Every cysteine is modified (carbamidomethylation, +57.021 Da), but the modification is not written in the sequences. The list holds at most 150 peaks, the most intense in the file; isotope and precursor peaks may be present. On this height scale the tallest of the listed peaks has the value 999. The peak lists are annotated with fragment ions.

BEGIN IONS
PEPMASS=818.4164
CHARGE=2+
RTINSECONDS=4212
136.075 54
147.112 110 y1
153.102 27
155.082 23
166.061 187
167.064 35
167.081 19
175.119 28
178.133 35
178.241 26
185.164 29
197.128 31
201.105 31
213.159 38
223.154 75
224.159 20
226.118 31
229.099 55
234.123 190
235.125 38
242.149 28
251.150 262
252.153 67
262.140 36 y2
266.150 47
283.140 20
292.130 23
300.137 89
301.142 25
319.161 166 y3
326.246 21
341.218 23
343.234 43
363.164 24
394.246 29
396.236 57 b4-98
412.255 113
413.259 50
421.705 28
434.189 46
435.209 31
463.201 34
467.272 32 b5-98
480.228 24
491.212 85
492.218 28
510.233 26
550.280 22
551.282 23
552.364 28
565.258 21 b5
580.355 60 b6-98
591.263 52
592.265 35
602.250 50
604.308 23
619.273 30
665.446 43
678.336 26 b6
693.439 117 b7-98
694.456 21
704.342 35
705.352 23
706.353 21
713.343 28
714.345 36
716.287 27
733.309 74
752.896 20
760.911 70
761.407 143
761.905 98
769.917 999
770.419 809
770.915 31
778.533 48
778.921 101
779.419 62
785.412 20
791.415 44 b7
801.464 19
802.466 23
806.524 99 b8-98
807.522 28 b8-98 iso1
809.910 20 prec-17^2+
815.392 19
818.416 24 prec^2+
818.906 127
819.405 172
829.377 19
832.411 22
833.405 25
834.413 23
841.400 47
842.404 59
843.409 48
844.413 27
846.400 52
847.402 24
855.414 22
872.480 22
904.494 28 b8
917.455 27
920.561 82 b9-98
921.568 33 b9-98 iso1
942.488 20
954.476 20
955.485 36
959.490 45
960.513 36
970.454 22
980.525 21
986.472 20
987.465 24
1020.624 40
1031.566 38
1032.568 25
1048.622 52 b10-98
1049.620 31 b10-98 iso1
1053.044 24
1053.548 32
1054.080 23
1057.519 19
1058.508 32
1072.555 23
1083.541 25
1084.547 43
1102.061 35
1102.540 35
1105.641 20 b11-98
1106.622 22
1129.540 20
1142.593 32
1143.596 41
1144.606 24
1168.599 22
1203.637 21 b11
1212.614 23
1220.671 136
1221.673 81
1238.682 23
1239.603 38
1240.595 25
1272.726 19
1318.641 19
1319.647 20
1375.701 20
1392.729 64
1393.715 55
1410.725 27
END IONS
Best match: RGIS[Phospho]ALLLNQGNGDK
Assignment confidence: very high
Alternatives: none found
PTMs: phosphorylation on S4; Calculated monoisotopic mass: 1634.8141 Da; Mass error: +2.5 ppm; Share of listed intensity explained: 13%; Bond coverage: 8 of 14; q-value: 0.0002; Order not fixed by the main ion series: R1-A5, N9-G11

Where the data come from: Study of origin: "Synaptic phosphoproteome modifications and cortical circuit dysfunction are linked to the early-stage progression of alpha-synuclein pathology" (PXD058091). Organism(s): Mus musculus. Recorded for this sample: strain: C57; material: sensorimotor cortex homogenate; treatment: alpha-synuclein preformed fibrils; time: 3 months post-injection; extract: phosphopeptide enrichment (PolyMAC). The proteins had been digested by trypsin. Instrument: Orbitrap Fusion Lumos, HCD.